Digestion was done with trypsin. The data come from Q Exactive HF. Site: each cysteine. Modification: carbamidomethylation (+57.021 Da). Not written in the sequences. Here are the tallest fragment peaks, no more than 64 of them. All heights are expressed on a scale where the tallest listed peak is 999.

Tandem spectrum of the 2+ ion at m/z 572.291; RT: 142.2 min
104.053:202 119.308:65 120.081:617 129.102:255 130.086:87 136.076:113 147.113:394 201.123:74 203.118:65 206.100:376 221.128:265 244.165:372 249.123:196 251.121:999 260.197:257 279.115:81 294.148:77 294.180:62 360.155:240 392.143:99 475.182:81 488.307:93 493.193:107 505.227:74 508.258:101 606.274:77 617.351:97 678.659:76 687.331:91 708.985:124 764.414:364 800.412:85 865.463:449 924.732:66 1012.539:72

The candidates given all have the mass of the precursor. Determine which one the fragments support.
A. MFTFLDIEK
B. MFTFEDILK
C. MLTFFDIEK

Candidate B, MFTFEDILK. Series b and y, matched ions: 6 for A, 8 for B and 2 for C.

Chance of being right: 99%
Labelled peaks: 104.053 (imm(M)); 120.081 (imm(F)); 129.102 (y1-H2O); 130.086 (y1-NH3); 147.113 (y1); 221.128 (internal FT-CO); 249.123 (internal FT); 251.121 (a2); 260.197 (y2); 279.115 (b2); 392.143 (internal FED); 488.307 (y4); 493.193 (internal TFED); 505.227 (internal FEDI); 617.351 (y5); 764.414 (y6); 865.463 (y7); 1012.539 (y8)